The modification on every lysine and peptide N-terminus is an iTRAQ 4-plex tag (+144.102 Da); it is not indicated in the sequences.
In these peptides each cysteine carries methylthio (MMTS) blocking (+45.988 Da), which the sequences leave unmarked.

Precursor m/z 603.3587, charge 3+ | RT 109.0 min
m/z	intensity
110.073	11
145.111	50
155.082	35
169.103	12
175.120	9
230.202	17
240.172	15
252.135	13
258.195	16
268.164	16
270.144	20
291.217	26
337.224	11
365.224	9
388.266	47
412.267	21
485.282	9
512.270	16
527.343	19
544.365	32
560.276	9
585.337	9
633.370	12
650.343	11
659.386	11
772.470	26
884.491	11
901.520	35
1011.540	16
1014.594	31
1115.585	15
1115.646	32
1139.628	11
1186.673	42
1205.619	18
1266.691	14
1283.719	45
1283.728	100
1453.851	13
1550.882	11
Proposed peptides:
1. IPGIPATLELDRPK (almost certain, 99%)
Chemical formula: C77[13C]6H142N20[15N]2O22; Bonds covered: 13 of 13; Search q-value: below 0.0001; Protein: Arginine--tRNA ligase (argS, B5EL87); Protein positions: 22-35; Precursor neutral mass: 1807.054 Da; Order taken from the database: none
Matched peaks: [(291.217, "y(1)+"), (388.266, "y(2)+"), (544.365, "y(3)+"), (659.386, "y(4)+"), (772.470, "y(5)+"), (901.520, "y(6)+"), (1014.594, "y(7)+"), (1115.646, "y(8)+"), (1186.673, "y(9)+"), (1283.728, "y(10)+"), (1453.851, "y(12)+"), (485.282, "y(12)+++"), (1550.882, "y(13)+"), (258.195, "b(1)+"), (412.267, "b(3)+"), (527.343, "y(3)-NH3+"), (884.491, "y(6)-NH3+"), (585.337, "y(9)-NH3++"), (1266.691, "y(10)-NH3+"), (633.370, "y(10)-H2O++"), (230.202, "a(1)+"), (155.082, "internal PG"), (252.135, "internal PAT-H2O"), (268.164, "internal PGI"), (270.144, "internal PAT"), (512.270, "internal PATLE")]

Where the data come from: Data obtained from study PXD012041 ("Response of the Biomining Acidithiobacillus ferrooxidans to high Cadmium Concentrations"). The sample was prepared from Acidithiobacillus ferrooxidans ATCC 53993. The sample: strain: ATCC 53993; material: cells; itraq mix: control (114), adapted to 100 mM CdSO4 (115), 60 min shock in 75 mM CdSO4 (116). The sample was digested using trypsin. Spectra were acquired on TripleTOF 5600.